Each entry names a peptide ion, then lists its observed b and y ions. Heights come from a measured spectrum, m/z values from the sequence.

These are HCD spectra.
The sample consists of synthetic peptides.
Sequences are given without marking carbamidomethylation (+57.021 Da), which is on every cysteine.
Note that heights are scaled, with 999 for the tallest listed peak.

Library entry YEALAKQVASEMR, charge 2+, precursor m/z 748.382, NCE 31
m_z = 175.119, i = 162, ann = y1
m_z = 293.113, i = 551, ann = b2
m_z = 306.159, i = 359, ann = y2
m_z = 364.150, i = 999, ann = b3
m_z = 474.750, i = 121, ann = y8++
m_z = 477.234, i = 172, ann = b4
m_z = 510.269, i = 127, ann = y9++
m_z = 522.234, i = 182, ann = y4
m_z = 548.271, i = 163, ann = b5
m_z = 566.811, i = 184, ann = y10++
m_z = 593.271, i = 424, ann = y5
m_z = 602.329, i = 776, ann = y11++
m_z = 666.851, i = 175, ann = y12++
m_z = 692.340, i = 394, ann = y6
m_z = 804.425, i = 151, ann = b7
m_z = 820.398, i = 973, ann = y7
m_z = 948.493, i = 861, ann = y8
m_z = 974.531, i = 43, ann = b9
m_z = 1019.530, i = 965, ann = y9
m_z = 1132.614, i = 191, ann = y10
m_z = 1190.605, i = 51, ann = b11
m_z = 1203.651, i = 257, ann = y11

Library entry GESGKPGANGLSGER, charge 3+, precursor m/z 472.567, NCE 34
m_z = 175.119, i = 160, ann = y1
m_z = 187.071, i = 384, ann = b2
m_z = 224.611, i = 17, ann = y4++
m_z = 274.103, i = 35, ann = b3
m_z = 281.153, i = 5, ann = y5++
m_z = 304.162, i = 20, ann = y2
m_z = 361.183, i = 186, ann = y3
m_z = 428.201, i = 6, ann = b10++
m_z = 448.215, i = 863, ann = y4
m_z = 459.220, i = 6, ann = b5
m_z = 479.241, i = 444, ann = y10++
m_z = 528.259, i = 6, ann = b12++
m_z = 543.289, i = 111, ann = y11++
m_z = 561.299, i = 109, ann = y5
m_z = 571.799, i = 44, ann = y12++
m_z = 613.294, i = 10, ann = b7
m_z = 615.315, i = 204, ann = y13++
m_z = 618.321, i = 228, ann = y6
m_z = 684.331, i = 26, ann = b8
m_z = 732.363, i = 117, ann = y7
m_z = 803.401, i = 71, ann = y8
m_z = 855.396, i = 83, ann = b10
m_z = 860.422, i = 173, ann = y9
m_z = 957.475, i = 999, ann = y10

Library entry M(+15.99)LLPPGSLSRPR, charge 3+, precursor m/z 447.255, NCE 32
m_z = 175.119, i = 85, ann = y1
m_z = 261.127, i = 175, ann = b2
m_z = 272.172, i = 28, ann = y2
m_z = 358.214, i = 4, ann = y6++
m_z = 374.211, i = 148, ann = b3
m_z = 386.725, i = 18, ann = y7++
m_z = 435.251, i = 487, ann = y8++
m_z = 471.264, i = 4, ann = b4
m_z = 483.778, i = 999, ann = y9++
m_z = 515.305, i = 10, ann = y4
m_z = 540.320, i = 175, ann = y10++
m_z = 596.862, i = 17, ann = y11++
m_z = 628.389, i = 9, ann = y5
m_z = 715.421, i = 10, ann = y6
m_z = 772.442, i = 34, ann = y7
m_z = 869.495, i = 100, ann = y8
m_z = 966.548, i = 5, ann = y9

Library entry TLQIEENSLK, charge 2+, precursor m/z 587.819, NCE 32
m_z = 147.113, i = 361, ann = y1
m_z = 215.139, i = 661, ann = b2
m_z = 260.197, i = 88, ann = y2
m_z = 343.198, i = 286, ann = b3
m_z = 347.229, i = 136, ann = y3
m_z = 456.282, i = 45, ann = b4
m_z = 461.272, i = 210, ann = y4
m_z = 480.753, i = 84, ann = y8++
m_z = 590.314, i = 273, ann = y5
m_z = 719.357, i = 793, ann = y6
m_z = 832.441, i = 999, ann = y7
m_z = 960.500, i = 756, ann = y8

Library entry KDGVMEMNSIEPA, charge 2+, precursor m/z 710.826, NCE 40
m_z = 187.108, i = 999, ann = y2
m_z = 244.129, i = 73, ann = b2
m_z = 301.151, i = 11, ann = b3
m_z = 400.219, i = 23, ann = b4
m_z = 531.260, i = 34, ann = b5
m_z = 660.302, i = 50, ann = b6
m_z = 791.343, i = 39, ann = b7
m_z = 905.386, i = 10, ann = b8
m_z = 992.418, i = 31, ann = b9
m_z = 1105.502, i = 13, ann = b10

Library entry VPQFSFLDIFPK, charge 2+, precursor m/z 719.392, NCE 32
m_z = 147.113, i = 111, ann = y1
m_z = 197.128, i = 122, ann = b2
m_z = 244.166, i = 999, ann = y2
m_z = 325.187, i = 84, ann = b3
m_z = 391.234, i = 238, ann = y3
m_z = 472.255, i = 55, ann = b4
m_z = 504.318, i = 131, ann = y4
m_z = 559.287, i = 29, ann = b5
m_z = 619.345, i = 76, ann = y5
m_z = 621.332, i = 13, ann = y10++
m_z = 669.858, i = 454, ann = y11++
m_z = 706.356, i = 32, ann = b6
m_z = 732.429, i = 83, ann = y6
m_z = 819.440, i = 19, ann = b7
m_z = 879.497, i = 76, ann = y7
m_z = 934.467, i = 129, ann = b8
m_z = 966.529, i = 231, ann = y8
m_z = 1047.551, i = 46, ann = b9
m_z = 1113.598, i = 358, ann = y9
m_z = 1194.619, i = 15, ann = b10
m_z = 1241.656, i = 127, ann = y10
m_z = 1338.709, i = 26, ann = y11

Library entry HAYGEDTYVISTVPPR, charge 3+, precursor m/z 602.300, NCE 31
m_z = 175.119, i = 152, ann = y1
m_z = 209.103, i = 40, ann = b2
m_z = 369.224, i = 730, ann = y3
m_z = 468.293, i = 256, ann = y4
m_z = 469.188, i = 74, ann = b8++
m_z = 518.722, i = 83, ann = b9++
m_z = 569.341, i = 376, ann = y5
m_z = 656.373, i = 999, ann = y6
m_z = 673.258, i = 52, ann = b6
m_z = 769.457, i = 646, ann = y7
m_z = 774.305, i = 392, ann = b7
m_z = 868.525, i = 198, ann = y8
m_z = 937.369, i = 795, ann = b8
m_z = 1036.437, i = 670, ann = b9

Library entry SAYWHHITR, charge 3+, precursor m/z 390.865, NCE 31
m_z = 159.076, i = 189, ann = b2
m_z = 175.119, i = 179, ann = y1
m_z = 263.658, i = 204, ann = y4++
m_z = 276.167, i = 157, ann = y2
m_z = 332.188, i = 865, ann = y5++
m_z = 389.251, i = 296, ann = y3
m_z = 425.228, i = 297, ann = y6++
m_z = 506.759, i = 253, ann = y7++
m_z = 526.310, i = 999, ann = y4
m_z = 542.278, i = 92, ann = y8++
m_z = 663.369, i = 632, ann = y5
m_z = 849.448, i = 107, ann = y6

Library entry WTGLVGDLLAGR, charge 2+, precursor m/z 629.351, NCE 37
m_z = 175.119, i = 112, ann = y1
m_z = 232.140, i = 75, ann = y2
m_z = 288.134, i = 168, ann = b2
m_z = 303.178, i = 124, ann = y3
m_z = 345.156, i = 149, ann = b3
m_z = 416.262, i = 130, ann = y4
m_z = 458.240, i = 40, ann = b4
m_z = 529.346, i = 662, ann = y5
m_z = 557.308, i = 11, ann = b5
m_z = 644.373, i = 126, ann = y6
m_z = 701.394, i = 999, ann = y7
m_z = 800.462, i = 727, ann = y8
m_z = 913.547, i = 129, ann = y9
m_z = 970.568, i = 948, ann = y10
m_z = 1071.616, i = 395, ann = y11

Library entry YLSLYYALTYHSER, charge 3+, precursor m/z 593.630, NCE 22
m_z = 175.119, i = 5, ann = y1
m_z = 264.630, i = 4, ann = y4++
m_z = 277.155, i = 150, ann = b2
m_z = 364.187, i = 47, ann = b3
m_z = 391.194, i = 12, ann = y3
m_z = 396.685, i = 5, ann = y6++
m_z = 453.227, i = 3, ann = y7++
m_z = 477.271, i = 5, ann = b4
m_z = 488.746, i = 21, ann = y8++
m_z = 528.253, i = 18, ann = y4
m_z = 570.278, i = 95, ann = y9++
m_z = 651.809, i = 174, ann = y10++
m_z = 691.316, i = 18, ann = y5
m_z = 708.351, i = 98, ann = y11++
m_z = 751.867, i = 999, ann = y12++
m_z = 792.363, i = 38, ann = y6
m_z = 808.409, i = 83, ann = y13++
m_z = 905.448, i = 23, ann = y7
m_z = 976.485, i = 24, ann = y8
m_z = 1139.548, i = 10, ann = y9
m_z = 1302.611, i = 4, ann = y10

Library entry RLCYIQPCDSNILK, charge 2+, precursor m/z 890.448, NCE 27
m_z = 147.113, i = 150, ann = y1
m_z = 260.197, i = 281, ann = y2
m_z = 373.281, i = 77, ann = y3
m_z = 487.324, i = 22, ann = y4
m_z = 574.356, i = 240, ann = y5
m_z = 593.286, i = 33, ann = b4
m_z = 647.289, i = 52, ann = b10++
m_z = 689.383, i = 53, ann = y6
m_z = 704.311, i = 95, ann = b11++
m_z = 706.370, i = 211, ann = b5
m_z = 760.853, i = 374, ann = b12++
m_z = 817.395, i = 74, ann = b13++
m_z = 834.429, i = 999, ann = b6
m_z = 946.466, i = 293, ann = y8
m_z = 1074.525, i = 28, ann = y9
m_z = 1091.512, i = 63, ann = b8
m_z = 1206.539, i = 293, ann = b9
m_z = 1293.571, i = 39, ann = b10
m_z = 1407.614, i = 265, ann = b11
m_z = 1520.698, i = 248, ann = b12
m_z = 1633.782, i = 189, ann = b13

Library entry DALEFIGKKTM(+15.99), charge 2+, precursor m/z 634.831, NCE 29
m_z = 166.053, i = 153, ann = y1
m_z = 187.071, i = 379, ann = b2
m_z = 267.101, i = 174, ann = y2
m_z = 300.155, i = 569, ann = b3
m_z = 347.202, i = 23, ann = y6++
m_z = 395.196, i = 251, ann = y3
m_z = 420.736, i = 242, ann = y7++
m_z = 429.198, i = 480, ann = b4
m_z = 485.257, i = 327, ann = y8++
m_z = 523.291, i = 97, ann = y4
m_z = 541.799, i = 570, ann = y9++
m_z = 552.308, i = 52, ann = b10++
m_z = 576.266, i = 350, ann = b5
m_z = 577.318, i = 237, ann = y10++
m_z = 580.312, i = 999, ann = y5
m_z = 689.350, i = 81, ann = b6
m_z = 693.396, i = 616, ann = y6
m_z = 746.372, i = 22, ann = b7
m_z = 840.465, i = 701, ann = y7
m_z = 969.507, i = 385, ann = y8
m_z = 1002.562, i = 87, ann = b9
m_z = 1082.591, i = 46, ann = y9
m_z = 1103.609, i = 66, ann = b10

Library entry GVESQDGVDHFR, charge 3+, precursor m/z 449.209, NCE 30
m_z = 157.097, i = 827, ann = b2
m_z = 175.119, i = 797, ann = y1
m_z = 230.127, i = 154, ann = y3++
m_z = 322.187, i = 493, ann = y2
m_z = 365.685, i = 542, ann = y6++
m_z = 423.199, i = 365, ann = y7++
m_z = 459.246, i = 715, ann = y3
m_z = 530.744, i = 521, ann = y9++
m_z = 574.273, i = 946, ann = y4
m_z = 586.254, i = 999, ann = b11++
m_z = 595.265, i = 478, ann = y10++
m_z = 730.363, i = 794, ann = y6
m_z = 845.390, i = 970, ann = y7

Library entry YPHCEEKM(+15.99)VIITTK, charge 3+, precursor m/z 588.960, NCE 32
m_z = 147.113, i = 688, ann = y1
m_z = 248.160, i = 716, ann = y2
m_z = 261.123, i = 494, ann = b2
m_z = 349.208, i = 859, ann = y3
m_z = 398.182, i = 240, ann = b3
m_z = 411.244, i = 125, ann = y7++
m_z = 462.292, i = 805, ann = y4
m_z = 472.700, i = 80, ann = b7++
m_z = 475.291, i = 97, ann = y8++
m_z = 539.812, i = 101, ann = y9++
m_z = 546.218, i = 58, ann = b8++
m_z = 558.213, i = 61, ann = b4
m_z = 575.376, i = 999, ann = y5
m_z = 595.752, i = 133, ann = b9++
m_z = 674.445, i = 877, ann = y6
m_z = 684.349, i = 220, ann = y11++
m_z = 687.255, i = 149, ann = b5
m_z = 752.879, i = 683, ann = y12++
m_z = 801.405, i = 323, ann = y13++
m_z = 816.298, i = 233, ann = b6
m_z = 821.480, i = 315, ann = y7
m_z = 944.393, i = 303, ann = b7
m_z = 1207.660, i = 31, ann = y10
m_z = 1367.691, i = 45, ann = y11